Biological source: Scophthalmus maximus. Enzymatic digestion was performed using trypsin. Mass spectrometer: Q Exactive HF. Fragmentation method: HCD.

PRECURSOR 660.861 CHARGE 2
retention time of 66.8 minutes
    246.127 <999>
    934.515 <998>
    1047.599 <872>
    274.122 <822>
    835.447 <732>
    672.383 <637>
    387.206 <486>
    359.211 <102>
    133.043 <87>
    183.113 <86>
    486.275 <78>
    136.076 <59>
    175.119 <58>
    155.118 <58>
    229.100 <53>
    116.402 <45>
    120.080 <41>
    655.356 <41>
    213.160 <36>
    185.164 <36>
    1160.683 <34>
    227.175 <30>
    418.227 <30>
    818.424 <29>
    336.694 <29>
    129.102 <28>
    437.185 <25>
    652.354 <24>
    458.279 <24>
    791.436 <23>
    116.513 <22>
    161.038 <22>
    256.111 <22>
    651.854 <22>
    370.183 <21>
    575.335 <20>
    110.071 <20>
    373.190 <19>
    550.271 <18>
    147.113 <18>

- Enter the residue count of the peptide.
  10 amino acid residues.

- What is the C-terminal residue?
  Arginine, i.e. R.

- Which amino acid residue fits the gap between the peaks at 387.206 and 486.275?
  The interval measures 99.069 and matches valine (V), residue mass 99.068.

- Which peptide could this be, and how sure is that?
  C[Carbamidomethyl]LIVYPWTLR
Confidence: 0.99

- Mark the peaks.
  - a1, 133.043
- Y immonium, 136.076
- y1, 175.119
- IV-28 internal, 185.164
- IV internal, 213.160
- LI internal, 227.175
- a2, 246.127
- b2-18, 256.111
- b2, 274.122
- y5^2, 336.694
- a3, 359.211
- b3, 387.206
- y6^2, 418.227
- a4, 458.279
- b4, 486.275
- y4, 575.335
- parent-18^2, 651.854
- parent-17^2, 652.354
- y5-17, 655.356
- y5, 672.383
- y6-17, 818.424
- y6, 835.447
- y7, 934.515
- y8, 1047.599
- y9, 1160.683

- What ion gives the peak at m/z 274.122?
  The signal at m/z 274.122 corresponds to b2, namely the first 2 residues (CL), charge 1+.

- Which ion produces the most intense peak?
  The peak at m/z 246.127 is a2: the first 2 residues (CL), charge 1+, minus CO.

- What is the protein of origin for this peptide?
  Beta-type globin (SMAX5B_020227, A0A2U9CN82), residues 32 to 41; number of other genes with the same peptide: 1.